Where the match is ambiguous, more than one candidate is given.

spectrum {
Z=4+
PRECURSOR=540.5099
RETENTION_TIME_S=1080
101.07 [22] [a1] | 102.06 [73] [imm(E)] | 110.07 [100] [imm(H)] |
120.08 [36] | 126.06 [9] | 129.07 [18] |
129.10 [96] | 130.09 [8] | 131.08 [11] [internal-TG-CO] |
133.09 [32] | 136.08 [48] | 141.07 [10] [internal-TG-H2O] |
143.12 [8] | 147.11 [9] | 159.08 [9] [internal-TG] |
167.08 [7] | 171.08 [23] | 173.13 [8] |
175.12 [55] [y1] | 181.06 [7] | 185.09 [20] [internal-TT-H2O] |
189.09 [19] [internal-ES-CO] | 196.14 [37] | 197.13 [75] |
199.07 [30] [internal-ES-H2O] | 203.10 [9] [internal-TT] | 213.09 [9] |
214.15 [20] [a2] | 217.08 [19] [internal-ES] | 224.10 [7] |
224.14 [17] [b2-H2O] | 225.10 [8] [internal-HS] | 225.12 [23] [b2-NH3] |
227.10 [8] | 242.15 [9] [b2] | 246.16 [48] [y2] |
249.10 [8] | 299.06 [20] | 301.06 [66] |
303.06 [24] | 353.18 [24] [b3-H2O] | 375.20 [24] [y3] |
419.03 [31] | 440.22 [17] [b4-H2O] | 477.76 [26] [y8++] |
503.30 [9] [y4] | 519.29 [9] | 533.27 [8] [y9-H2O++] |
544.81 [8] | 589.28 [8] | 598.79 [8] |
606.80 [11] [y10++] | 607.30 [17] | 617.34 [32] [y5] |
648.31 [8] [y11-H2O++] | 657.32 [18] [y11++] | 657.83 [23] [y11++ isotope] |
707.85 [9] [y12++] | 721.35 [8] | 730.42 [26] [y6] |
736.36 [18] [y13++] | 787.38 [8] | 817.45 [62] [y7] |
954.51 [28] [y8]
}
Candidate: QLESETGTTEEHSLNKEAR, probability 0.99
Chemical formula: C87H143N27O37; Calculated mass: 2158.0138 Da; Precursor mass error: -1.5 ppm; Intensity explained: 56%; Bonds covered: 13 of 18; Protein match: F-BAR and double SH3 domains protein 2 (FCHSD2, O94868); Protein positions: 311-329; Protein's organism: Homo sapiens; Neutral mass: 2158.010 Da; Stretches of unproven order: Q1-L2, E3-T6

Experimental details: organism=Homo sapiens. Protease for the digest: trypsin. Fragmentation type: HCD.